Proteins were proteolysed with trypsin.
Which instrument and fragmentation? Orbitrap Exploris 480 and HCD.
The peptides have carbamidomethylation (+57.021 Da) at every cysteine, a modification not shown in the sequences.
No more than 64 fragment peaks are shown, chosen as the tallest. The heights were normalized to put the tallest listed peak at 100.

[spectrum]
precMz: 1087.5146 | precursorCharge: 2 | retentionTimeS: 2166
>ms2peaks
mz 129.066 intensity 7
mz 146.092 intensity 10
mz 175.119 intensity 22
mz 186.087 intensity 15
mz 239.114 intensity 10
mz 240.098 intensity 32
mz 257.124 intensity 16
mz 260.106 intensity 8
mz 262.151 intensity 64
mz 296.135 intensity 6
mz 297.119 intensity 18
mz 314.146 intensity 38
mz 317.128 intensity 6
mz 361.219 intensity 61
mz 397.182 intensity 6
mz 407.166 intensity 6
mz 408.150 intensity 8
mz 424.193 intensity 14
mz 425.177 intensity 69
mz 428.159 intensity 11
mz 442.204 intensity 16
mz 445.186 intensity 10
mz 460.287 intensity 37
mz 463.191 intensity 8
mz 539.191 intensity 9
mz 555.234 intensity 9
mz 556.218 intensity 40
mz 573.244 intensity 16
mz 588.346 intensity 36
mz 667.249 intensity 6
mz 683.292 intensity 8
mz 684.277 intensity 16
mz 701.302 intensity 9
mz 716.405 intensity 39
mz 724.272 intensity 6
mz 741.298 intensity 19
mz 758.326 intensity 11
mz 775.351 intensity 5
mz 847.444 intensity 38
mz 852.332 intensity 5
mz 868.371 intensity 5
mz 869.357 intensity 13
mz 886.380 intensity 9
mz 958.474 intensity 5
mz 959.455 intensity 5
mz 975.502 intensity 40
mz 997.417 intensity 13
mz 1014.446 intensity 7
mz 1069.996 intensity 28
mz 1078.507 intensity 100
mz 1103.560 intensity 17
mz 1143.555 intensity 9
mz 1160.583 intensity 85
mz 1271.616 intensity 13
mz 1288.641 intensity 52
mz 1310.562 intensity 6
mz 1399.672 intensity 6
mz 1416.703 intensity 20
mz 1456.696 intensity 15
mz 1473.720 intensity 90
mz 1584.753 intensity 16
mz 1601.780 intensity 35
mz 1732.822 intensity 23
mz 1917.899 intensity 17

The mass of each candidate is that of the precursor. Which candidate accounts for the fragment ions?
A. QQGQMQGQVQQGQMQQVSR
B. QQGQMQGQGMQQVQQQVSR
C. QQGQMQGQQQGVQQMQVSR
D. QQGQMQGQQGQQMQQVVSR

Choice D (QQGQMQGQQGQQMQQVVSR). b and y ion matches: 17 for A, 17 for B, 20 for C and 25 for D.

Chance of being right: 99%
Fragment matches: y1+ = 175.119 | internal-QG = 186.087 | b2-H2O+ = 239.114 | b2-NH3+ = 240.098 | b2+ = 257.124 | internal-QM = 260.106 | y2+ = 262.151 | b3-H2O+ = 296.135 | b3-NH3+ = 297.119 | b3+ = 314.146 | internal-GQM = 317.128 | y3+ = 361.219 | b4-H2O+ = 424.193 | b4-NH3+ = 425.177 | b4+ = 442.204 | internal-QGQM = 445.186 | y4+ = 460.287 | b5-H2O+ = 555.234 | b5-NH3+ = 556.218 | b5+ = 573.244 | y5+ = 588.346 | b6-H2O+ = 683.292 | b6-NH3+ = 684.277 | b6+ = 701.302 | y6+ = 716.405 | b7-NH3+ = 741.298 | b7+ = 758.326 | y7+ = 847.444 | b8-H2O+ = 868.371 | b8-NH3+ = 869.357 | b8+ = 886.380 | y8-NH3+ = 958.474 | y17++ = 959.455 | y8+ = 975.502 | b9-NH3+ = 997.417 | b9+ = 1014.446 | prec-H2O++ = 1078.507 | y9+ = 1103.560 | y10-NH3+ = 1143.555 | y10+ = 1160.583 | y11-NH3+ = 1271.616 | y11+ = 1288.641 | b12-NH3+ = 1310.562 | y12-NH3+ = 1399.672 | y12+ = 1416.703 | y13-NH3+ = 1456.696 | y13+ = 1473.720 | y14-NH3+ = 1584.753 | y14+ = 1601.780 | y15+ = 1732.822 | y17+ = 1917.899